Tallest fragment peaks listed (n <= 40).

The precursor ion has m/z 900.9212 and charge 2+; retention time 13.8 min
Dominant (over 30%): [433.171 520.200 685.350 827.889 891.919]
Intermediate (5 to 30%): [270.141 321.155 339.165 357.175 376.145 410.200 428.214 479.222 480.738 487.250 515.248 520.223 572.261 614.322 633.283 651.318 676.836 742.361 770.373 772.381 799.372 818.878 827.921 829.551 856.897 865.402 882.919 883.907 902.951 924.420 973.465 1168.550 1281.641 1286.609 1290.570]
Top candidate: APTSASGLSGHTTLSGGGDQ
Confidence in the match: 0.99
Explained intensity: 80%
Bond coverage: 14 of 19
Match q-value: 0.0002
Protein match: Microtubule-associated protein 4 (Map4, P27546)
Species: Mus musculus
Observed mass: 1799.828 Da
Residues whose order the peaks leave open: P2-T3, G10-T13
Peak assignments: b19++ = 827.89 | parent-H2O++ = 891.92 | y6 = 520.20 | y5 = 433.17 | b8 = 685.35 | y7 = 633.28 | y19++ = 865.40 | b5 = 428.21 | b9 = 772.38 | b14 = 1281.64 | b5-H2O = 410.20 | b4 = 357.18 | b7 = 572.26 | y4 = 376.15 | b4-H2O = 339.17 | b13 = 1168.55 | b3 = 270.14 | b19-H2O++ = 818.88 | b6 = 515.25 | b18++ = 770.37 | y19-NH3++ = 856.90 | y14 = 1286.61 | a6 = 487.25

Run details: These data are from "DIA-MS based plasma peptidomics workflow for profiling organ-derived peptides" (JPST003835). The sample under study is from Mus musculus. Sample details: material: kidney; extract: endogenous peptide extract. Sample preparation did not include digestion with a protease. Mass spectrometer used: timsTOF HT.